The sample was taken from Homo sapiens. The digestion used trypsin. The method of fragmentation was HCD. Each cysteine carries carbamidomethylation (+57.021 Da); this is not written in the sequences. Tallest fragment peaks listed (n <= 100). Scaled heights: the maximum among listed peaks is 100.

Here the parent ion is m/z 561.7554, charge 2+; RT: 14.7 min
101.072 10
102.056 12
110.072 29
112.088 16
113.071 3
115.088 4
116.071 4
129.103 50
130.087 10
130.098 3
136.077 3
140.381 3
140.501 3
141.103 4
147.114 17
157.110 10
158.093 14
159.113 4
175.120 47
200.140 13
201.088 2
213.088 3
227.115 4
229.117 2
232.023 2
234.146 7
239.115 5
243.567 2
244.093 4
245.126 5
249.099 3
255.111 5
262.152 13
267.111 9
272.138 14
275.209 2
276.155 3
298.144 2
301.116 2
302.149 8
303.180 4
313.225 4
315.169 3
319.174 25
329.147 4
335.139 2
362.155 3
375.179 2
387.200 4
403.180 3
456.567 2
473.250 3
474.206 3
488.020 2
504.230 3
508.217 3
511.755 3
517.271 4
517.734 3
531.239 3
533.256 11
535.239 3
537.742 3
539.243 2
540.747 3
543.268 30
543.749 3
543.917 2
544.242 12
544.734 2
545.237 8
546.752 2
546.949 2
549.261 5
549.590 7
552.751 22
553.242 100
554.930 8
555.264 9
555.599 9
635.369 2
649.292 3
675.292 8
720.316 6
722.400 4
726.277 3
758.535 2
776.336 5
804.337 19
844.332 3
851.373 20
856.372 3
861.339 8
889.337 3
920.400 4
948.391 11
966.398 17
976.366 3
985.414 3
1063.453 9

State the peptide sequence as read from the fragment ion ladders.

For the precursor at m/z 561.7554 in charge state 2+, the neutral mass is 1121.496 Da.

Beginning at water plus a proton (19.018), read the y ions from the C-terminus:
y1 175.120: +156.102 = R
y2 262.152: +87.032 = S
y3 319.174: +57.022 = G
y 649.292: +330.118 = an unresolved gap
y 851.373: +202.081 = a gap that fits A + M, or T + T (order open)
y 966.398: +115.025 = D
Whole peptide (MH+) minus the last y ion: 156.11 = R

b series read N-terminus first; origin at a proton (1.007):
b2 272.138: +271.131 = a gap that fits D + R (order open)
b3 403.180: +131.042 = M
b 675.292: +272.112 = an unresolved gap
b 804.337: +129.045 = E
b 948.391: +144.054 = a gap that fits G + S (order open)
From the final b ion to the whole peptide (MH+ minus water): 156.10 = R

Given the precursor mass, the b ion at 403.180 and the y ion at 649.292 break bonds that are 71.04 apart: A
Given the precursor mass, the b ion at 675.292 and the y ion at 649.292 break bonds that are 201.07 apart: a gap that fits N + S (order open)

What the steps support is RDMA[201.07 Da]EGSR; they leave the rest open.

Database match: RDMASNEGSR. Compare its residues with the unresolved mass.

Gap 201.07 -> SN (201.075)
Peptide mass: 1121.488 Da (calculated).

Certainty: 99%
Marked peaks: y1 at 175.120; y2 at 262.152; y3 at 319.174; y6 at 649.292; y8 at 851.373; y9 at 966.398; b2 at 272.138; b3 at 403.180; b6 at 675.292; b7 at 804.337; b9 at 948.391; y1-H2O at 157.110; y1-NH3 at 158.093; y2-NH3 at 245.126; y3-NH3 at 302.149; y5-H2O at 544.242; y5-NH3 at 545.237; b2-NH3 at 255.111; b6-H2O²⁺ at 329.147; b8-NH3 at 844.332; a3 at 375.179; a7 at 776.336; a9 at 920.400; precursor-H2O²⁺ at 552.751; precursor-NH3²⁺ at 553.242; internal-NE at 244.093; internal-NEG at 301.116; immonium E at 102.056; immonium R-NH3 at 112.088